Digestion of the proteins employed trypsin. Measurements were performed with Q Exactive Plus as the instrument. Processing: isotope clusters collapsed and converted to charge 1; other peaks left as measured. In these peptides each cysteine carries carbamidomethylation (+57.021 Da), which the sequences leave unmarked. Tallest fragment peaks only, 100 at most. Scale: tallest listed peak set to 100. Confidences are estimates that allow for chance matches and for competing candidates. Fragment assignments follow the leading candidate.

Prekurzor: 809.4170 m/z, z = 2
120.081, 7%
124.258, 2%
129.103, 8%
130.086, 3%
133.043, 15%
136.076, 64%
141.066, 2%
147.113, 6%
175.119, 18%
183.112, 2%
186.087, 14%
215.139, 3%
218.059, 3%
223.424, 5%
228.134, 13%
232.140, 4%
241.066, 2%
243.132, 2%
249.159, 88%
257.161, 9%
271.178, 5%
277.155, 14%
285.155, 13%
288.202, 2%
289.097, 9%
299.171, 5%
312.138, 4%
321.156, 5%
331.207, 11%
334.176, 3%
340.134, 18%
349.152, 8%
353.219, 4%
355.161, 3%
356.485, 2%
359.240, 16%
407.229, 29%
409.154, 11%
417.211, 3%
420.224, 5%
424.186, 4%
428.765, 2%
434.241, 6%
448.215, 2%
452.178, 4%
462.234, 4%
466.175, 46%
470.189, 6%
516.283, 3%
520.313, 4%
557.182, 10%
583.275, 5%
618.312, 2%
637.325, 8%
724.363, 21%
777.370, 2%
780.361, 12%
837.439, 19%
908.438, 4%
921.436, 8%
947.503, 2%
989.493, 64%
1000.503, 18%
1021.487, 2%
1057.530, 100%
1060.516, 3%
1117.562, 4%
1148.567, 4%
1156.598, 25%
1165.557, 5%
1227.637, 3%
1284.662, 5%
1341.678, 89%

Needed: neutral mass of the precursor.
The neutral mass is 1616.819 Da, from (m/z − 1.00728) × 2.

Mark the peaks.
| m/z | ion |
|---|---|
| 1057.530 | y9 |
| 1341.678 | y13 |
| 249.159 | a2 |
| 136.076 | Imm-Y |
| 1156.598 | y10 |
| 724.363 | y6 |
| 837.439 | y7 |
| 1000.503 | y8 |
| 175.119 | y1 |
| 359.240 | y3 |
| 186.087 | int. GGA |
| 277.155 | b2 |
| 285.155 | int. GGAV |
| 228.134 | int. IGG |
| 637.325 | y5 |
| 434.241 | a5 |
| 271.178 | y2-NH3 |
| 1284.662 | y12 |
| 299.171 | int. IGGA |
| 462.234 | b5 |
| 1227.637 | y11 |
| 334.176 | b3 |
| 288.202 | y2 |

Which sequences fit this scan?
* YIGGAVGYISYDAIR	99%